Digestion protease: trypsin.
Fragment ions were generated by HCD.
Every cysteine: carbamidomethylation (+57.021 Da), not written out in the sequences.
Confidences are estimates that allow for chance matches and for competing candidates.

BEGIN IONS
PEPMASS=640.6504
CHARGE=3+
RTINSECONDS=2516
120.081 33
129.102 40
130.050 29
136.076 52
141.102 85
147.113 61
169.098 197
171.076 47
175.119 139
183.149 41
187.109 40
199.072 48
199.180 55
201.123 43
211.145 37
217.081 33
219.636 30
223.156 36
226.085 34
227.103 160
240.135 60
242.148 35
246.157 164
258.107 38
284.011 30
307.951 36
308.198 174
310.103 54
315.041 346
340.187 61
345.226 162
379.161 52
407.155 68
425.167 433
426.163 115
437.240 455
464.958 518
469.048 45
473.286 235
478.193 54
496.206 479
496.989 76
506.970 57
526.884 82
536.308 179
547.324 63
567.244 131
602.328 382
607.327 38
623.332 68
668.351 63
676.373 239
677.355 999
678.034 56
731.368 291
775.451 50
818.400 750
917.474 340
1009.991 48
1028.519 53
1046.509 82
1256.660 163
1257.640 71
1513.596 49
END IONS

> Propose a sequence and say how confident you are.
(pyro)-QSEPAAPPLEVSEEQVAR
Estimated probability: 99%
Alternative assignments: none close

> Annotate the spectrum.
141.102 → internal-PA-28
169.098 → internal-PA
171.076 → a2
175.119 → y1
183.149 → internal-PL-28
187.109 → internal-VS
199.072 → b2
211.145 → internal-PL
217.081 → internal-SE
227.103 → internal-EP
240.135 → internal-PAA
246.157 → y2
258.107 → internal-EQ
308.198 → internal-PPL
310.103 → b3-18
340.187 → internal-PLE
345.226 → y3
407.155 → b4-18
425.167 → b4
437.240 → internal-PPLE
473.286 → y4
478.193 → b5-18
496.206 → b5
536.308 → internal-PPLEV
547.324 → internal-PAAPPL
567.244 → b6
602.328 → y5
668.351 → y12-18^2+
677.355 → y12^2+
731.368 → y6
818.400 → y7
917.474 → y8
1046.509 → y9
1256.660 → y11

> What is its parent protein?
Ubiquitin-associated domain-containing protein 2 (UBAC2, Q8NBM4), residues 295 to 312.

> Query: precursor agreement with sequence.
Error in ppm: +1.1 (calculated m/z 640.6497).

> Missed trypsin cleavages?
None were missed.

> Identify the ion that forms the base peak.
m/z 677.355 is y12^2+: the last 12 residues (PPLEVSEEQVAR), charge 2+.